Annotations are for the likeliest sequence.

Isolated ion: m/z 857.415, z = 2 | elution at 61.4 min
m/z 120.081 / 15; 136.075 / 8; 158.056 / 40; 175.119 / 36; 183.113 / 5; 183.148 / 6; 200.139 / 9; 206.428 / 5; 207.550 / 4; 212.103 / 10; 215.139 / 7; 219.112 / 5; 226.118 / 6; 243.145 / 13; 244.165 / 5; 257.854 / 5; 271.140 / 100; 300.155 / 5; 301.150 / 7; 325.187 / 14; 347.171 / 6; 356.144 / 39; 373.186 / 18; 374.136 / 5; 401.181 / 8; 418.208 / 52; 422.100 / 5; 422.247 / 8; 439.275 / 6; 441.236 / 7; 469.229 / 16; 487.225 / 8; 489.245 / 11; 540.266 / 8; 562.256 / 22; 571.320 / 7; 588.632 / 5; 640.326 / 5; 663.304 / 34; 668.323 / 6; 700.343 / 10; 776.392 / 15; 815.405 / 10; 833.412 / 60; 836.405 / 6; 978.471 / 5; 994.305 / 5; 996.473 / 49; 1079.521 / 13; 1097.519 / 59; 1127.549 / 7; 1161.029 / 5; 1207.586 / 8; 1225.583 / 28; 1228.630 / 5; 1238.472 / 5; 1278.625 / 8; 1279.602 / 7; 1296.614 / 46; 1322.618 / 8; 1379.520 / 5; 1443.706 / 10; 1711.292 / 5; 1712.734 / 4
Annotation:
ion	m/z
y1	175.119
y5	562.256
y6	663.304
y7	776.392
y8	833.412
y9	996.473
y10	1097.519
y11	1225.583
b1	158.056
b2	271.140
b3	418.208
b4	489.245
b12	1296.614
y4-H2O	487.225
y8-H2O	815.405
y9-H2O	978.471
b3-NH3	401.181
b6-H2O	700.343
b12-NH3	1279.602
a2	243.145
internal LT	215.139
internal FA	219.112
internal AQT	301.150
internal FAQ	347.171
imm F	120.081
imm Y	136.075
First choice: (carb)-NLFAQTYGLTGSQDR
Chance of being right: 99%
Modified residues: carbamylation on the N-terminus
Chemical formula: C73H112N22O26
Intensity explained: 69%
From protein: Ubiquitin-like modifier-activating enzyme 1 (UBA1, P22314)
Residues: 770-784
Residues the ladder does not order: G11-S12, Q13-D14

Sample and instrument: organism=Homo sapiens. Sample details: clinical group: histologically normal; time: adult; material: monocytes; extract: basic reversed-phase peptide fractionation; method: basic reversed-phase fractionation, LTQ Orbitrap Elite; fraction: 21. Note that fragmentation was by HCD.